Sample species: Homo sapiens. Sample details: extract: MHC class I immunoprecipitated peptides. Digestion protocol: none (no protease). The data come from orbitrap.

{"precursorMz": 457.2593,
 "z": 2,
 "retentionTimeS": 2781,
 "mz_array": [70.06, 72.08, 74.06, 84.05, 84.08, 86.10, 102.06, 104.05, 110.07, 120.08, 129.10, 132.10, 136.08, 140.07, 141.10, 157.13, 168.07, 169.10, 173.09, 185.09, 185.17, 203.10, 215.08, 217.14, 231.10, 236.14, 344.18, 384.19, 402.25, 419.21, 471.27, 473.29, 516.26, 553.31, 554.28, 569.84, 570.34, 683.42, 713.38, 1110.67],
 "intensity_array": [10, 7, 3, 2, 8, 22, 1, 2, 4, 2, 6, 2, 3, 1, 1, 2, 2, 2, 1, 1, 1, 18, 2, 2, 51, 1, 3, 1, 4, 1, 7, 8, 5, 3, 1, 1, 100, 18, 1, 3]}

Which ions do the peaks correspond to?
402.25: y4
473.29: y5
570.34: y6
683.42: y7
231.10: b2
344.18: b3
553.31: y6-NH3
74.06: a1
203.10: a2
141.10: int PA-CO
169.10: int PA
70.06: imm. P
72.08: imm. V
84.05: imm. E-H2O
86.10: imm. L/I
102.06: imm. E

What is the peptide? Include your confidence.
- TELPAGARV, near certain

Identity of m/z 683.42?
Peak at m/z 683.42, assigned y7: the last 7 residues (LPAGARV), charge 1+.